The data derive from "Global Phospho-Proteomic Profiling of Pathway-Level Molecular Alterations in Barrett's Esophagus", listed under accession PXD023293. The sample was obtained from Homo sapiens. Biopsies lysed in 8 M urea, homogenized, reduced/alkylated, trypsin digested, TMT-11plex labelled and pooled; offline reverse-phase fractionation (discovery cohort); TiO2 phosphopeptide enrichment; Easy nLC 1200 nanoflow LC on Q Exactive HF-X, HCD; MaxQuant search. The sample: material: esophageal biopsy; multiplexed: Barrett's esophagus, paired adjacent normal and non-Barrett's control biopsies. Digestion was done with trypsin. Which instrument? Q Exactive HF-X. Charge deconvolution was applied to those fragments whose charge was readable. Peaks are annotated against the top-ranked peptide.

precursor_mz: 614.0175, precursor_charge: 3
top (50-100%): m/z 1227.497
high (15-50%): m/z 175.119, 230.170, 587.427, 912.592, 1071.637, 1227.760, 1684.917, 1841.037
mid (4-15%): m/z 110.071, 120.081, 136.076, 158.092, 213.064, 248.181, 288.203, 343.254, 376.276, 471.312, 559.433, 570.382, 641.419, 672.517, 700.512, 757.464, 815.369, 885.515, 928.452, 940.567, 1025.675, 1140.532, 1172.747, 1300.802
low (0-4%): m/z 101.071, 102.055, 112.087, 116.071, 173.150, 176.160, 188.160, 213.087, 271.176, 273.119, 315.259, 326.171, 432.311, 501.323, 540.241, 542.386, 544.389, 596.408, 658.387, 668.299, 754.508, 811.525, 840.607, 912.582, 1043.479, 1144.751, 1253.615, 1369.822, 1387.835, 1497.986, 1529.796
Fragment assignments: 175.119 = y1 | 540.241 = y4 | 668.299 = y5 | 815.369 = y6 | 928.452 = y7 | 1043.479 = y8 | 1140.532 = y9 | 1253.615 = y10 | 587.427 = b1 | 700.512 = b2 | 912.592 = b4 | 1025.675 = b5 | 1172.747 = b6 | 1300.802 = b7 | 1387.835 = b8 | 158.092 = y1-NH3 | 273.119 = y2-NH3 | 1369.822 = b8-H2O | 559.433 = a1 | 672.517 = a2 | 1144.751 = a6 | 326.171 = internal LPD | 101.071 = immonium Q | 112.087 = immonium R-NH3 | 120.081 = immonium F | 136.076 = immonium Y | 230.170 = whole tag
Suggested sequence: [TMT6plex]-K[TMT6plex]LPDIFQSYDR
Estimated probability: 99%
Other contenders: nothing close
Mods: a TMT 6/10/11-plex tag on the N-terminus and a TMT 6/10/11-plex tag on K1 | Elemental formula: C79[13C]8H136N18[15N]2O23 | Theoretical neutral mass: 1839.0296 Da | Precursor mass error: +0.6 ppm | Backbone bonds with an ion: 9 of 10 | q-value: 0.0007 | Neutral mass: 1839.031 Da | Order taken from the database: Y9-D10